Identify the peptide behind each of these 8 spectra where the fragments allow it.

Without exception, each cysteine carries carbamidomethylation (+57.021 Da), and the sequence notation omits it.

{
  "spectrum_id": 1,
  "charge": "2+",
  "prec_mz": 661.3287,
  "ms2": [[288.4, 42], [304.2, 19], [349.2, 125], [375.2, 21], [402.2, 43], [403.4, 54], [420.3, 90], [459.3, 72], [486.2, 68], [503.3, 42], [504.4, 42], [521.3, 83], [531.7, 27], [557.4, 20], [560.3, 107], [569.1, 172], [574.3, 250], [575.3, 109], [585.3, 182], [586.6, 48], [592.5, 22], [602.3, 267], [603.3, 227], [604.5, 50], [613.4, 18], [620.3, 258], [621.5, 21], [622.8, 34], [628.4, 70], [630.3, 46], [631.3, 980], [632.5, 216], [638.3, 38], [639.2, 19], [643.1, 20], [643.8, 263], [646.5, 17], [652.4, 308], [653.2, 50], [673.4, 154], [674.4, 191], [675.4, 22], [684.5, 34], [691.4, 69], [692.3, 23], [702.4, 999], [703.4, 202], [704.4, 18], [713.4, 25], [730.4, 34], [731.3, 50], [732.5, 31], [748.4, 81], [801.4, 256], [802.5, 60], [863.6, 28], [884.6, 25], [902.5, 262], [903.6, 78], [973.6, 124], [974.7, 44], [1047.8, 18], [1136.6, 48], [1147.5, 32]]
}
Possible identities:
- ANYATVAGN(deam)GNLR (prob. 0.98)
Peak assignments: 459.3 is y4, 574.3 is y5 +N(deam), 631.3 is y6 +G, 702.4 is y7 +A, 801.4 is y8 +V, 902.5 is y9 +T, 973.6 is y10 +A, 1136.6 is y11 +Y, 569.1 is y11++, 349.2 is b3 +ANY, 420.3 is b4 +A, 521.3 is b5 +T, 620.3 is b6 +V, 691.4 is b7 +A, 748.4 is b8 +G, 1147.5 is b12, 503.3 is b5-H2O, 602.3 is b6-H2O, 673.4 is b7-H2O, 674.4 is b7-NH3, 730.4 is b8-H2O, 731.3 is b8-NH3, 652.4 is p-H2O++, 575.3 is y5 M+1, 632.5 is y6 M+1, 675.4 is b7-NH3 M+1, 692.3 is b7 M+1, 703.4 is y7 M+1, 802.5 is y8 M+1, 903.6 is y9 M+1, 974.7 is y10 M+1

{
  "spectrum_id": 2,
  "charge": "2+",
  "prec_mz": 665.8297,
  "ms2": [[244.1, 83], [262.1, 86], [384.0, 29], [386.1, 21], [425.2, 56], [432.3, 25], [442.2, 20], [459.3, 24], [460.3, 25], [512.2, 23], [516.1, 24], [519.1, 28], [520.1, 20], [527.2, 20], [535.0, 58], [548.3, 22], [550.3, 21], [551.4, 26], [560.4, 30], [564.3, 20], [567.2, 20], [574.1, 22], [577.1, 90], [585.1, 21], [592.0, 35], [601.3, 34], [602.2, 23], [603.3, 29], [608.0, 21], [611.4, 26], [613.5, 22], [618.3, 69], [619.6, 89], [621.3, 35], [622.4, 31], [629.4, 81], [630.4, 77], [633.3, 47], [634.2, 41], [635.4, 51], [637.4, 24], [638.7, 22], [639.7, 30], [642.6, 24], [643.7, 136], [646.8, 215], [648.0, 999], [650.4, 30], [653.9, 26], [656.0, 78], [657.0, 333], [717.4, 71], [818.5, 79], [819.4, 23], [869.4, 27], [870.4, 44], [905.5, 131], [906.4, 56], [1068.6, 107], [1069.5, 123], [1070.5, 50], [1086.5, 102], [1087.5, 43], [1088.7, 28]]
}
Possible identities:
- FNYSTVM(ox)QVPK as its M+1 isotope (prob. 0.99)
Peak assignments: 618.3 is y5, 717.4 is y6 +V, 818.5 is y7 +T, 905.5 is y8 +S, 1068.6 is y9 +Y, 262.1 is b2 +FN, 425.2 is b3 +Y, 512.2 is b4 +S, 1086.5 is b9, 601.3 is y5-NH3, 244.1 is b2-H2O, 1069.5 is b9-NH3, 819.4 is y7 M+1, 906.4 is y8 M+1, 1070.5 is b9-NH3 M+1, 1087.5 is b9 M+1

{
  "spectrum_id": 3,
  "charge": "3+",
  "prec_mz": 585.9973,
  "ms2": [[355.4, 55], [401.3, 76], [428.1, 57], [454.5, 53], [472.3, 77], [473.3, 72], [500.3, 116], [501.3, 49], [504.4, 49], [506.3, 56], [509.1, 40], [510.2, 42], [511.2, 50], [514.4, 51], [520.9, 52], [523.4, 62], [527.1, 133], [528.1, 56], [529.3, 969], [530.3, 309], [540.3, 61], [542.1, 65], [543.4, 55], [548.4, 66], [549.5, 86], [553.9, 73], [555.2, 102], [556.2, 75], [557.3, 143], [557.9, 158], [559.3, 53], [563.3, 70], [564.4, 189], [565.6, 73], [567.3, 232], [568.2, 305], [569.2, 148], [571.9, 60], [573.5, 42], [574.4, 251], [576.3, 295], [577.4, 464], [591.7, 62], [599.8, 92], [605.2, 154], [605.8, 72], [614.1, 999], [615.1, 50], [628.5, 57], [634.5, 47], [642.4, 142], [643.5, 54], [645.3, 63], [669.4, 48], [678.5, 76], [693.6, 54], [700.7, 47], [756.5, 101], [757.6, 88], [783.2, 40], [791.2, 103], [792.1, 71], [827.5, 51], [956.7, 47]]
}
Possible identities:
- KLLDSAQAGDNIGALLR as its M+1 isotope (prob. 0.98)
Peak assignments: 401.3 is y3 +LLR, 472.3 is y4 +A, 529.3 is y5 +G, 642.4 is y6 +I, 564.4 is y11++, 599.8 is y12++ +A, 355.4 is b3 +KLL, 628.5 is b6 +DSA, 827.5 is b8 +QA, 614.1 is b12++, 791.2 is b16++, 540.3 is b5-NH3, 500.3 is b10++ or y10++, 557.3 is b5 or b11++, 756.5 is y7 or b7, 530.3 is y5 M+1

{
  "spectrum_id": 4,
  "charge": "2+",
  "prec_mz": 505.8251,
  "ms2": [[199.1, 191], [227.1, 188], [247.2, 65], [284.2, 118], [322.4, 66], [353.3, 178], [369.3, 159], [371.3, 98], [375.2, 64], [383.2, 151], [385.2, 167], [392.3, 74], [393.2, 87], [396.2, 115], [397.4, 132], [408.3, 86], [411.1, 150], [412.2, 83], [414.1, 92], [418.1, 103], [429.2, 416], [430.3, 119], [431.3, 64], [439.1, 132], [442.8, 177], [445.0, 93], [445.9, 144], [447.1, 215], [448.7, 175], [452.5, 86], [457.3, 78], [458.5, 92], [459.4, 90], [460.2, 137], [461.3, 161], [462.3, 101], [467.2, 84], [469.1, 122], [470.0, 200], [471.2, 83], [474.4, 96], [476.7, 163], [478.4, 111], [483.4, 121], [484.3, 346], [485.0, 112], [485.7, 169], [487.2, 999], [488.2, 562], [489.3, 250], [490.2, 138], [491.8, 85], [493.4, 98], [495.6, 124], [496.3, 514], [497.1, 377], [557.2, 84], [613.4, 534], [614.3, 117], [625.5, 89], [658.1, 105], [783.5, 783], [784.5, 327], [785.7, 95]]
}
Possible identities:
- LLGLEVPLR as its M+1 isotope (prob. 0.99)
Peak assignments: 385.2 is y3 +PLR, 484.3 is y4 +V, 613.4 is y5 +E, 783.5 is y7 +GL, 392.3 is y7++, 448.7 is y8++ +L, 227.1 is b2 +LL, 284.2 is b3 +G, 625.5 is b6 +LEV, 199.1 is a2, 496.3 is p-H2O++, 614.3 is y5 M+1, 784.5 is y7 M+1

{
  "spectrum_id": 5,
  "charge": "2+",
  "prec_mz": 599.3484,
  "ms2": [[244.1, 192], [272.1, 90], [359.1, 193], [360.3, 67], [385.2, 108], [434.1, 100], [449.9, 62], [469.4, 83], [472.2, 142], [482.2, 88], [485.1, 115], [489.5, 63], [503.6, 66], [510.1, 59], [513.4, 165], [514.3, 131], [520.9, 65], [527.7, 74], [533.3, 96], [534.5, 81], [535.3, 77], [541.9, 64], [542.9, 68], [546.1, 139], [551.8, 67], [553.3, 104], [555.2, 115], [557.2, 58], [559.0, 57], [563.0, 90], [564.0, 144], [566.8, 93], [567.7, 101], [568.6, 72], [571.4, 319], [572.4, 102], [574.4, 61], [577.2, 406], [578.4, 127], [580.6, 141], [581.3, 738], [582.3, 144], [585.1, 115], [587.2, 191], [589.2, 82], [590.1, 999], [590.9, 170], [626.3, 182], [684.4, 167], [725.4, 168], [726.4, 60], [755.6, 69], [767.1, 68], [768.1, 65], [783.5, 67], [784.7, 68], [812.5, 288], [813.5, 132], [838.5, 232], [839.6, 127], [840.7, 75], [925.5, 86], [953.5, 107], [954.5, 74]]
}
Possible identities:
- AAELGAIVIDPK as its M+1 isotope (prob. 0.99)
Peak assignments: 359.1 is y3 +DPK, 472.2 is y4 +I, 571.4 is y5 +V, 684.4 is y6 +I, 812.5 is y8 +GA, 925.5 is y9 +L, 527.7 is y10++ +E, 272.1 is b3 +AAE, 385.2 is b4 +L, 513.4 is b6 +GA, 626.3 is b7 +I, 725.4 is b8 +V, 838.5 is b9 +I, 953.5 is b10 +D, 553.3 is y5-H2O, 244.1 is y2 or a3, 590.1 is p-H2O++, 360.3 is y3 M+1, 572.4 is y5 M+1, 726.4 is b8 M+1, 813.5 is y8 M+1, 839.6 is b9 M+1, 954.5 is b10 M+1

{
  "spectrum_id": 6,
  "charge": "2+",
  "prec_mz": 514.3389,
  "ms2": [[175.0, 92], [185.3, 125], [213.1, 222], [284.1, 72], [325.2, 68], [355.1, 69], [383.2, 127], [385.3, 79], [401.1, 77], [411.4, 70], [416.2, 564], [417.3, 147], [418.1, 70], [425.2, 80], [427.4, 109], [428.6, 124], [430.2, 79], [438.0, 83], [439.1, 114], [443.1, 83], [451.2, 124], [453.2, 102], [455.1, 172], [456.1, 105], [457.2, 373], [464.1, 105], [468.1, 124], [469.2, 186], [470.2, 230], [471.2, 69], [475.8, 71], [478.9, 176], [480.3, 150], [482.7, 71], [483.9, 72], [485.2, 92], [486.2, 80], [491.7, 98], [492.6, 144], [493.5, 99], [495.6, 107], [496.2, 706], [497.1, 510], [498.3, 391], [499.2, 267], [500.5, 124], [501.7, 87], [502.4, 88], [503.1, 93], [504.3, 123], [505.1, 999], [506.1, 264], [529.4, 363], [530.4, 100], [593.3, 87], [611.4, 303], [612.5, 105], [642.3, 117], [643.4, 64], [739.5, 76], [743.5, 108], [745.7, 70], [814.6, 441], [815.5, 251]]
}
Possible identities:
- VIATLLGALR as its M+1 isotope (prob. 0.99)
Peak assignments: 175.0 is y1 +R, 416.2 is y4 +GAL, 529.4 is y5 +L, 743.5 is y7 +TL, 814.6 is y8 +A, 213.1 is b2 +VI, 284.1 is b3 +A, 385.3 is b4 +T, 611.4 is b6 +LL, 739.5 is b8 +GA, 480.3 is b5-H2O, 593.3 is b6-H2O, 505.1 is p-H2O++, 417.3 is y4 M+1, 530.4 is y5 M+1, 612.5 is b6 M+1, 815.5 is y8 M+1

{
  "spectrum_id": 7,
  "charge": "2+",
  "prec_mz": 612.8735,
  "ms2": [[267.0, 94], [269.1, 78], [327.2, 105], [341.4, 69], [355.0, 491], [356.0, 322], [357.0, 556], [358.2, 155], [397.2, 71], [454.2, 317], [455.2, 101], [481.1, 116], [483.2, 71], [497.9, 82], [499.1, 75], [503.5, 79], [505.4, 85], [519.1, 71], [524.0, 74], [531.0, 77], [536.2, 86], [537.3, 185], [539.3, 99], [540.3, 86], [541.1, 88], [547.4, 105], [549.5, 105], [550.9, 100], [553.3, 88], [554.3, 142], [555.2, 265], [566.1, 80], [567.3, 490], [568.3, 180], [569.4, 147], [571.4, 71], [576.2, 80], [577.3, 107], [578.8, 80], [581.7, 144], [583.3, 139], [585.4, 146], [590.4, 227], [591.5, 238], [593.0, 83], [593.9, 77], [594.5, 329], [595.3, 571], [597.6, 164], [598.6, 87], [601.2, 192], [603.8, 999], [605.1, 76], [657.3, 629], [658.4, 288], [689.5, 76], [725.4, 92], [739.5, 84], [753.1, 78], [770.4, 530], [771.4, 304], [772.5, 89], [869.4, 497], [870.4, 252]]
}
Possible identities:
- AIGLVIPDLQGK as its M+1 isotope (prob. 0.45)
Peak assignments: 657.3 is y6, 770.4 is y7 +I, 869.4 is y8 +V, 355.0 is b4, 454.2 is b5 +V, 567.3 is b6 +I, 327.2 is a4, 455.2 is b5 M+1, 568.3 is b6 M+1, 658.4 is y6 M+1, 771.4 is y7 M+1, 870.4 is y8 M+1

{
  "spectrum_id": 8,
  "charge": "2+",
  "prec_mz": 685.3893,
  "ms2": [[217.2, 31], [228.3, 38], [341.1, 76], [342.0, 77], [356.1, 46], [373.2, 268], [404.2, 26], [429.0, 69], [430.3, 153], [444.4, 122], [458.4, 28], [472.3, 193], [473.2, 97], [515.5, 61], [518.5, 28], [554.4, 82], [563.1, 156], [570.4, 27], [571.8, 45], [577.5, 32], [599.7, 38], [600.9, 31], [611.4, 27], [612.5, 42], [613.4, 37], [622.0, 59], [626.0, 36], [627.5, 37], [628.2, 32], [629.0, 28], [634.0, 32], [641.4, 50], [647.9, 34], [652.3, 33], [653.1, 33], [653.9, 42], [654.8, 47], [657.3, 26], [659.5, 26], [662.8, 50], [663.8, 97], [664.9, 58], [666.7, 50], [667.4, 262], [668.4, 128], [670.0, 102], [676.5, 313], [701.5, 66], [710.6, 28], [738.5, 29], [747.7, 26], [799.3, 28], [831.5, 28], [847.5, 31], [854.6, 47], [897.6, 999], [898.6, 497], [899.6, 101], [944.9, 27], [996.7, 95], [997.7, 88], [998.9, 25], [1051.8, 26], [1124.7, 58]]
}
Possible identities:
- IMQVPVGEGLLGR as its M+1 isotope (prob. 0.99)
Peak assignments: 458.4 is y4, 515.5 is y5 +G, 701.5 is y7 +GE, 897.6 is y9 +PV, 996.7 is y10 +V, 1124.7 is y11 +Q, 563.1 is y11++, 373.2 is b3 +IMQ, 472.3 is b4 +V, 854.6 is b8, 217.2 is a2, 444.4 is a4, 898.6 is y9 M+1

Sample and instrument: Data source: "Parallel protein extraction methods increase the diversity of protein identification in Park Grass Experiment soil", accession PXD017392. Enzyme used for proteolysis: trypsin. Instrument = LTQ Orbitrap. Fragments were measured at unit resolution, so match them within 0.5 m/z.